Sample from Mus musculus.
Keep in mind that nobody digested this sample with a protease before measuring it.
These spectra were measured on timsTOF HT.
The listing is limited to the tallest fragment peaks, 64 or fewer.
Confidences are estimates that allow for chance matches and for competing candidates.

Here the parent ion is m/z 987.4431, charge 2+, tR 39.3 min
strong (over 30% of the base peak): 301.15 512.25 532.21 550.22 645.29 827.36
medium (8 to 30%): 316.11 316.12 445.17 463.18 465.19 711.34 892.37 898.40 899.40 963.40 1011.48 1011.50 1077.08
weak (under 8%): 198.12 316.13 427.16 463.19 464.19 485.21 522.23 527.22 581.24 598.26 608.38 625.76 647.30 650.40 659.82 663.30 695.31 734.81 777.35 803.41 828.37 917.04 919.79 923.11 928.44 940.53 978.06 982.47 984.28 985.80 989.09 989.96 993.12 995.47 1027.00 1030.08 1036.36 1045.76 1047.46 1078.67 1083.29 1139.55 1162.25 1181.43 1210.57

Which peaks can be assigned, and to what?
mz,ion
301.15,y(3)
316.12,b(3)
316.13,internal GSGN
445.17,b(4)-H2O
463.18,b(4)
512.25,y(5)
532.21,b(5)-H2O
550.22,b(5)
645.29,b(6)-H2O
663.30,b(6)
777.35,b(7)
827.36,y(9)
892.37,b(8)
898.40,y(10)
963.40,b(9)
1011.48,y(11)

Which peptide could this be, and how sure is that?
[Acetyl]-ADSFSLNDALAGSGNPNPQG (firm)

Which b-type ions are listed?
b3, b4, b5, b6, b7, b8 and b9.

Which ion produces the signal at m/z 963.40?
The peak at m/z 963.40 belongs to b(9), i.e. the first 9 residues (ADSFSLNDA), charge 1+.

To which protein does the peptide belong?
Galectin-3 (Lgals3, P16110), residues 2 to 21.